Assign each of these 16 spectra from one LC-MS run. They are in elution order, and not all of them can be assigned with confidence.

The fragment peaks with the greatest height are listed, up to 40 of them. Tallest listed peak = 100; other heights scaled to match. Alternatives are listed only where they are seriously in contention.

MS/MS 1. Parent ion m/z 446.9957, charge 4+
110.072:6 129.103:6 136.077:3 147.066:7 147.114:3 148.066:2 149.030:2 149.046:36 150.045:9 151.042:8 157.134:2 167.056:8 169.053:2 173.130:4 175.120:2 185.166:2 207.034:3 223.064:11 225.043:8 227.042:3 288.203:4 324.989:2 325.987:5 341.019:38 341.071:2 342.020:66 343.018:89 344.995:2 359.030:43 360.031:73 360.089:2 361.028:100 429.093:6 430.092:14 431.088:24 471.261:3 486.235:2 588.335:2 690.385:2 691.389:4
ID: unassigned

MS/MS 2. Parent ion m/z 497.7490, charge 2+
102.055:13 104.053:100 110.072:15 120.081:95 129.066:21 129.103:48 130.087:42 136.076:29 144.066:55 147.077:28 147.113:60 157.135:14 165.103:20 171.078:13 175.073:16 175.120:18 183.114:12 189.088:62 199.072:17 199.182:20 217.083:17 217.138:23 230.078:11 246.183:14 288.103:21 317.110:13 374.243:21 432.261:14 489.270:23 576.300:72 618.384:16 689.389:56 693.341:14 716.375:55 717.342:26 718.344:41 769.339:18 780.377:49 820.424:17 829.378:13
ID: SSMLSN[Deamidated]NIK
Match confidence: very likely, 95%
Peak labels:
102.055 13 ?
104.053 100 M immonium
110.072 15 ?
120.081 95 ?
129.066 21 ?
129.103 48 y1-H2O
130.087 42 y1-NH3
136.076 29 ?
144.066 55 ?
147.077 28 a2
147.113 60 y1
157.135 14 ?
165.103 20 ?
171.078 13 ?
175.073 16 b2
175.120 18 ?
183.114 12 ?
189.088 62 ?
199.072 17 ?
199.182 20 ?
217.083 17 ?
217.138 23 ?
230.078 11 ?
246.183 14 ?
288.103 21 b3-H2O
317.110 13 internal SN[Deamidated]N
374.243 21 y3
432.261 14 ?
489.270 23 y4
576.300 72 y5
618.384 16 ?
689.389 56 y6
693.341 14 ?
716.375 55 ?
717.342 26 ?
718.344 41 ?
769.339 18 ?
780.377 49 ?
820.424 17 y7
829.378 13 ?

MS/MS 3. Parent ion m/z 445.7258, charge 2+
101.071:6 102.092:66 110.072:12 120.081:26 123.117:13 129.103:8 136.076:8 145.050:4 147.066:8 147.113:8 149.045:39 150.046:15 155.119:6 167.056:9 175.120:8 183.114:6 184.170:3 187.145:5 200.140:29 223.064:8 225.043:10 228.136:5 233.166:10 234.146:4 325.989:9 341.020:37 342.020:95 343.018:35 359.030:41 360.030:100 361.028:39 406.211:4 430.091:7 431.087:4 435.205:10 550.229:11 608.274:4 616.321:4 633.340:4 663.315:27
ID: NIIDMER
Match confidence: toss-up, 40%
Runners-up: VQIDMER (long shot, 5%)
Different peptides fit this precursor.
Peak labels, taking the likeliest candidate:
101.071 6 ?
102.092 66 ?
110.072 12 ?
120.081 26 ?
123.117 13 ?
129.103 8 ?
136.076 8 ?
145.050 4 ?
147.066 8 ?
147.113 8 ?
149.045 39 ?
150.046 15 ?
155.119 6 ?
167.056 9 ?
175.120 8 y1
183.114 6 ?
184.170 3 ?
187.145 5 ?
200.140 29 a2
223.064 8 ?
225.043 10 ?
228.136 5 b2
233.166 10 ?
234.146 4 ?
325.989 9 ?
341.020 37 ?
342.020 95 ?
343.018 35 ?
359.030 41 ?
360.030 100 ?
361.028 39 ?
406.211 4 ?
430.091 7 ?
431.087 4 ?
435.205 10 y3
550.229 11 y4
608.274 4 ?
616.321 4 ?
633.340 4 ?
663.315 27 y5

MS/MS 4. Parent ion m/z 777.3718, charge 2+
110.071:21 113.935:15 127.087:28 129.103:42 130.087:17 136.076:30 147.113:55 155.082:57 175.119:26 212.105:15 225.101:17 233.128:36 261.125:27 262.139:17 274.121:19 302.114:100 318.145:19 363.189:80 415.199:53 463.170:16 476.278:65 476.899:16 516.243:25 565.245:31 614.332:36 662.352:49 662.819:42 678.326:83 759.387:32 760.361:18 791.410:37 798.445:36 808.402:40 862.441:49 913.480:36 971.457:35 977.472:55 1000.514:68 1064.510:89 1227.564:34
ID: ATGPYSDAILQM[Oxidation]DR
Match confidence: near certain, 99%
Peak labels:
110.071 21 ?
113.935 15 ?
127.087 28 ?
129.103 42 ?
130.087 17 ?
136.076 30 Y immonium
147.113 55 ?
155.082 57 b2-H2O
175.119 26 y1
212.105 15 b3-H2O
225.101 17 ?
233.128 36 ?
261.125 27 ?
262.139 17 ?
274.121 19 ?
302.114 100 ?
318.145 19 internal GPY
363.189 80 ?
415.199 53 ?
463.170 16 ?
476.278 65 ?
476.899 16 ?
516.243 25 ?
565.245 31 y4
614.332 36 ?
662.352 49 ?
662.819 42 y11^2
678.326 83 y5
759.387 32 ?
760.361 18 ?
791.410 37 y6
798.445 36 y7-CH4SO
808.402 40 ?
862.441 49 y7
913.480 36 y8-CH4SO
971.457 35 ?
977.472 55 y8
1000.514 68 y9-CH4SO
1064.510 89 y9
1227.564 34 y10

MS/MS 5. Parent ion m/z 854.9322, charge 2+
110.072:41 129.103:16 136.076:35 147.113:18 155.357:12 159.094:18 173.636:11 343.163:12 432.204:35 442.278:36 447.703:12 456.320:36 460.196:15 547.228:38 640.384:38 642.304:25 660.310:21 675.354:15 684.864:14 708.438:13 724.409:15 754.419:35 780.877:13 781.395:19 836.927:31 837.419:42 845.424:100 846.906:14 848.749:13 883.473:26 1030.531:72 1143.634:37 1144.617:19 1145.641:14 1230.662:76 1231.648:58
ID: EPNHSIFENPTPLGR at M+1
Match confidence: near certain, 99%
Peak labels:
110.072 41 H immonium
129.103 16 ?
136.076 35 ?
147.113 18 ?
155.357 12 ?
159.094 18 ?
173.636 11 ?
343.163 12 ?
432.204 35 ?
442.278 36 y4
447.703 12 ?
456.320 36 ?
460.196 15 b4-H2O
547.228 38 b5-H2O
640.384 38 y6
642.304 25 ?
660.310 21 b6-H2O
675.354 15 y12-H2O^2
684.864 14 ?
708.438 13 ?
724.409 15 ?
754.419 35 y7
780.877 13 ?
781.395 19 y14-NH3^2
836.927 31 ?
837.419 42 ?
845.424 100 p-H2O^2
846.906 14 ?
848.749 13 ?
883.473 26 y8
1030.531 72 y9
1143.634 37 y10
1144.617 19 ?
1145.641 14 ?
1230.662 76 y11
1231.648 58 ?

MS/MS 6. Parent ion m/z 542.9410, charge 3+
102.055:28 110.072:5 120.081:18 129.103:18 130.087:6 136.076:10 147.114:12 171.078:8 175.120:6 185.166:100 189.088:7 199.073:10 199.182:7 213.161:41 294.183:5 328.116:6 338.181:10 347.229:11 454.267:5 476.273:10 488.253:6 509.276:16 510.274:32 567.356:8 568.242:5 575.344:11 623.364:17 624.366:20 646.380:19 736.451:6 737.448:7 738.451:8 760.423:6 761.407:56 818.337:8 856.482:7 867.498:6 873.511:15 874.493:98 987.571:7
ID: KDPIIIESYDDYR
Match confidence: very likely, 90%
Peak labels:
102.055 28 E immonium
110.072 5 ?
120.081 18 ?
129.103 18 ?
130.087 6 ?
136.076 10 Y immonium
147.114 12 ?
171.078 8 ?
175.120 6 y1
185.166 100 ?
189.088 7 ?
199.073 10 ?
199.182 7 ?
213.161 41 ?
294.183 5 ?
328.116 6 ?
338.181 10 y2
347.229 11 ?
454.267 5 b4
476.273 10 ?
488.253 6 ?
509.276 16 ?
510.274 32 ?
567.356 8 b5
568.242 5 y4
575.344 11 ?
623.364 17 ?
624.366 20 ?
646.380 19 ?
736.451 6 ?
737.448 7 ?
738.451 8 ?
760.423 6 ?
761.407 56 ?
818.337 8 y6
856.482 7 ?
867.498 6 ?
873.511 15 ?
874.493 98 ?
987.571 7 ?

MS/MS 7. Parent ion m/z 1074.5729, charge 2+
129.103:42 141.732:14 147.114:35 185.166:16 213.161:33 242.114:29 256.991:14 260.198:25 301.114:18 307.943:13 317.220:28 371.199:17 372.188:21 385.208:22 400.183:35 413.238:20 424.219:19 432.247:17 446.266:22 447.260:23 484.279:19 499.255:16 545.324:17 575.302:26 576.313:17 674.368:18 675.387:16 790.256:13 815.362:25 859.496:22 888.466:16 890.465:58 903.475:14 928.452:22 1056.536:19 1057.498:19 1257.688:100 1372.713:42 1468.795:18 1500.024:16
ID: IVEAAYKDPSVDNSLLDGIK at M+1
Match confidence: near certain, 99%
Peak labels:
129.103 42 y1-H2O
141.732 14 ?
147.114 35 y1
185.166 16 a2
213.161 33 b2
242.114 29 ?
256.991 14 ?
260.198 25 y2
301.114 18 ?
307.943 13 ?
317.220 28 y3
371.199 17 ?
372.188 21 ?
385.208 22 ?
400.183 35 ?
413.238 20 b4
424.219 19 ?
432.247 17 y4
446.266 22 ?
447.260 23 ?
484.279 19 b5
499.255 16 ?
545.324 17 y5
575.302 26 ?
576.313 17 ?
674.368 18 ?
675.387 16 ?
790.256 13 ?
815.362 25 ?
859.496 22 y8
888.466 16 ?
890.465 58 b8
903.475 14 y17^2
928.452 22 ?
1056.536 19 b10-H2O
1057.498 19 ?
1257.688 100 y12
1372.713 42 y13
1468.795 18 ?
1500.024 16 ?

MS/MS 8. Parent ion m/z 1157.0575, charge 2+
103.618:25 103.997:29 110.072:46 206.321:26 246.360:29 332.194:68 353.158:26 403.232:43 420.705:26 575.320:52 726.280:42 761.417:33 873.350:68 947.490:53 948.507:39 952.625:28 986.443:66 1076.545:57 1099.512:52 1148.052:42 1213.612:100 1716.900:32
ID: NTHDEEFLIHEWSVTAAGQK at M+1
Match confidence: near certain, 99%
Peak labels:
103.618 25 ?
103.997 29 ?
110.072 46 H immonium
206.321 26 ?
246.360 29 ?
332.194 68 y3
353.158 26 b3
403.232 43 y4
420.705 26 ?
575.320 52 y6
726.280 42 b6
761.417 33 y8
873.350 68 b7
947.490 53 y9
948.507 39 ?
952.625 28 ?
986.443 66 b8
1076.545 57 y10
1099.512 52 b9
1148.052 42 p-NH3^2
1213.612 100 y11
1716.900 32 ?

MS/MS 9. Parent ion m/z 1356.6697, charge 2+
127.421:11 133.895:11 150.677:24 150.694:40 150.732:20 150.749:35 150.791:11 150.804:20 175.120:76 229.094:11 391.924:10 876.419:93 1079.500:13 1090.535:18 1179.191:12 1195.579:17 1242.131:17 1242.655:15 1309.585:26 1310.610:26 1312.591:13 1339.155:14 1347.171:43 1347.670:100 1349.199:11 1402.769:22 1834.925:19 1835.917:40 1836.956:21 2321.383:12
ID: NNPLWNPSRDDLVVVDANSGGSLDR at M+2
Match confidence: toss-up, 60%
Peak labels:
127.421 11 ?
133.895 11 ?
150.677 24 ?
150.694 40 ?
150.732 20 ?
150.749 35 ?
150.791 11 ?
150.804 20 ?
175.120 76 y1
229.094 11 b2
391.924 10 ?
876.419 93 y9
1079.500 13 ?
1090.535 18 ?
1179.191 12 ?
1195.579 17 ?
1242.131 17 ?
1242.655 15 ?
1309.585 26 b11
1310.610 26 ?
1312.591 13 ?
1339.155 14 ?
1347.171 43 ?
1347.670 100 ?
1349.199 11 ?
1402.769 22 ?
1834.925 19 b16
1835.917 40 b16 13C
1836.956 21 ?
2321.383 12 ?

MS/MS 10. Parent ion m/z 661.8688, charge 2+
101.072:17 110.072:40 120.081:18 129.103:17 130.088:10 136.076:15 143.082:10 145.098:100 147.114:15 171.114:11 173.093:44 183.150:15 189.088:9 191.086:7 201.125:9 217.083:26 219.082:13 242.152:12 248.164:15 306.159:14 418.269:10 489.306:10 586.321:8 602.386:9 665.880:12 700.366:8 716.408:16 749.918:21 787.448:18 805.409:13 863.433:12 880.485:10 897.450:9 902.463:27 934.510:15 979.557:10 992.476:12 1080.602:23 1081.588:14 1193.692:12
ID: LGAFFAGSIAVNR
Match confidence: very likely, 90%
Peak labels:
101.072 17 ?
110.072 40 ?
120.081 18 F immonium
129.103 17 ?
130.088 10 ?
136.076 15 ?
143.082 10 ?
145.098 100 ?
147.114 15 ?
171.114 11 b2
173.093 44 ?
183.150 15 ?
189.088 9 ?
191.086 7 ?
201.125 9 ?
217.083 26 ?
219.082 13 ?
242.152 12 b3
248.164 15 ?
306.159 14 ?
418.269 10 ?
489.306 10 ?
586.321 8 ?
602.386 9 ?
665.880 12 ?
700.366 8 ?
716.408 16 y7
749.918 21 ?
787.448 18 y8
805.409 13 ?
863.433 12 ?
880.485 10 ?
897.450 9 ?
902.463 27 ?
934.510 15 y9
979.557 10 ?
992.476 12 ?
1080.602 23 ?
1081.588 14 y10
1193.692 12 ?

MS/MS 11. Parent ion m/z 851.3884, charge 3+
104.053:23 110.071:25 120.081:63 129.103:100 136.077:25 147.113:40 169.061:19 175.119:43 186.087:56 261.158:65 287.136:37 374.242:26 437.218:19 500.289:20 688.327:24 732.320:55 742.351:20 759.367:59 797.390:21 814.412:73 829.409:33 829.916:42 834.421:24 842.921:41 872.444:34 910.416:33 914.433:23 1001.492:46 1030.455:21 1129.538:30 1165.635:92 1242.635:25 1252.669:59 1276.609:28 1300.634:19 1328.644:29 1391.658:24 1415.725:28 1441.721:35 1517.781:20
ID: KEMEVDPSNMNFQELANHFDR at M+1
Match confidence: near certain, 99%
Peak labels:
104.053 23 M immonium
110.071 25 H immonium
120.081 63 F immonium
129.103 100 ?
136.077 25 ?
147.113 40 ?
169.061 19 ?
175.119 43 y1
186.087 56 b3-H2O^2
261.158 65 ?
287.136 37 ?
374.242 26 ?
437.218 19 y3
500.289 20 ?
688.327 24 y5
732.320 55 b6
742.351 20 ?
759.367 59 y6
797.390 21 ?
814.412 73 ?
829.409 33 ?
829.916 42 ?
834.421 24 ?
842.921 41 ?
872.444 34 y7
910.416 33 y15^2
914.433 23 ?
1001.492 46 y8
1030.455 21 b9
1129.538 30 y9
1165.635 92 ?
1242.635 25 ?
1252.669 59 ?
1276.609 28 y10
1300.634 19 ?
1328.644 29 ?
1391.658 24 ?
1415.725 28 ?
1441.721 35 ?
1517.781 20 ?

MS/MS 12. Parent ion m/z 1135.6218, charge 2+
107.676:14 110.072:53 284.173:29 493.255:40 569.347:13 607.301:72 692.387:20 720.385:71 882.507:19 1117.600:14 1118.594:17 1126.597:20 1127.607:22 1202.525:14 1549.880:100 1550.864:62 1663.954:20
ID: NIAGHNIPTLNLEAELATLHK at M+1
Match confidence: likely, 70%
Runners-up: NIAGHNIPTLN[Deamidated]LEAELATLHK (long shot, 20%)
The extra dalton could be deamidation or an isotope peak.
Peak labels, taking the likeliest candidate:
107.676 14 ?
110.072 53 H immonium
284.173 29 y2
493.255 40 b5
569.347 13 y5
607.301 72 b6
692.387 20 a7
720.385 71 b7
882.507 19 y8
1117.600 14 ?
1118.594 17 ?
1126.597 20 p-NH3^2
1127.607 22 b11-H2O
1202.525 14 ?
1549.880 100 y14
1550.864 62 ?
1663.954 20 ?

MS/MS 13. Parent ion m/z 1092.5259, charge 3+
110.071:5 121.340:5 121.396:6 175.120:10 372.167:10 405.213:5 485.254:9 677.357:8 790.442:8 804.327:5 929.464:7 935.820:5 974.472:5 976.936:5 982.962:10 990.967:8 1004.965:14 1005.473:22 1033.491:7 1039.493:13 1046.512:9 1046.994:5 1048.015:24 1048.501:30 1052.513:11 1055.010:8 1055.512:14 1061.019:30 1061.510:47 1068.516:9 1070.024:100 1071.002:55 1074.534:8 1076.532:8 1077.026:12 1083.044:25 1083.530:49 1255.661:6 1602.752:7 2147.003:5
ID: no reliable match

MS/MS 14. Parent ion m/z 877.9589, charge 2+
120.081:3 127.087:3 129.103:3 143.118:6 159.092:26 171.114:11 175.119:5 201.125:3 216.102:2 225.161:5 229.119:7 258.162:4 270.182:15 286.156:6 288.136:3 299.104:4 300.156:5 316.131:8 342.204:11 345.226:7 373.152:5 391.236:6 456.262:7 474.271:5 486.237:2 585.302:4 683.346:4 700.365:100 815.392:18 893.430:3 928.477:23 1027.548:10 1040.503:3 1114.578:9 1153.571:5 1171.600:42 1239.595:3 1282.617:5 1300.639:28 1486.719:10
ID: IDLLFEENN[Deamidated]FKPFK
Match confidence: toss-up, 40%
Runners-up: IDLLFEEN[Deamidated]NFKPFK (long shot, 35%)
The peaks do not settle the modification site.
Peak labels, taking the likeliest candidate:
120.081 3 F immonium
127.087 3 ?
129.103 3 y1-H2O
143.118 6 ?
159.092 26 ?
171.114 11 ?
175.119 5 ?
201.125 3 a2
216.102 2 ?
225.161 5 ?
229.119 7 b2
258.162 4 ?
270.182 15 ?
286.156 6 ?
288.136 3 ?
299.104 4 ?
300.156 5 ?
316.131 8 ?
342.204 11 b3
345.226 7 ?
373.152 5 ?
391.236 6 y3
456.262 7 ?
474.271 5 ?
486.237 2 ?
585.302 4 ?
683.346 4 ?
700.365 100 ?
815.392 18 ?
893.430 3 ?
928.477 23 ?
1027.548 10 ?
1040.503 3 ?
1114.578 9 ?
1153.571 5 y9
1171.600 42 ?
1239.595 3 ?
1282.617 5 y10-H2O
1300.639 28 y10
1486.719 10 ?

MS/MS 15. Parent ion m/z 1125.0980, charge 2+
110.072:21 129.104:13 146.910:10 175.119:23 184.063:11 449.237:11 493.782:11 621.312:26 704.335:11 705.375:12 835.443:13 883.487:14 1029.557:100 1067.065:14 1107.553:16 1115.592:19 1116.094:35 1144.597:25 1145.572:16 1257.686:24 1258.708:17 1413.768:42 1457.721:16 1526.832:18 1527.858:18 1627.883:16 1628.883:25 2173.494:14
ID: N[Deamidated]GTPLHTLGVIDPVQMSQLAR at M+1
Match confidence: very likely, 90%
Peak labels:
110.072 21 H immonium
129.104 13 ?
146.910 10 ?
175.119 23 y1
184.063 11 ?
449.237 11 ?
493.782 11 ?
621.312 26 b6
704.335 11 b7-H2O
705.375 12 y6
835.443 13 b8
883.487 14 ?
1029.557 100 y9
1067.065 14 y20^2
1107.553 16 ?
1115.592 19 p-H2O^2
1116.094 35 p-NH3^2
1144.597 25 y10
1145.572 16 ?
1257.686 24 y11
1258.708 17 ?
1413.768 42 y13
1457.721 16 ?
1526.832 18 y14
1527.858 18 ?
1627.883 16 y15
1628.883 25 y15 13C
2173.494 14 ?

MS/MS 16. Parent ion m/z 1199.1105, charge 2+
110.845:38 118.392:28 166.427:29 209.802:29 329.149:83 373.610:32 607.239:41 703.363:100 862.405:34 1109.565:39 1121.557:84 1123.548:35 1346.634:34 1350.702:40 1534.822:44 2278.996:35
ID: NDVYDVGVLAQITSAFPSKDEK at M+1
Match confidence: very likely, 90%
Peak labels:
110.845 38 ?
118.392 28 ?
166.427 29 ?
209.802 29 ?
329.149 83 b3
373.610 32 ?
607.239 41 b5
703.363 100 y6
862.405 34 b8
1109.565 39 y10
1121.557 84 ?
1123.548 35 ?
1346.634 34 ?
1350.702 40 y12
1534.822 44 y14
2278.996 35 ?

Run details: organism=Saccharomyces cerevisiae. Recorded for this sample: material: mitochondria; genotype: fmp40 deletion; method: Orbitrap Exploris 480, DDA positive mode. The sample was digested using trypsin. Fragmentation by HCD.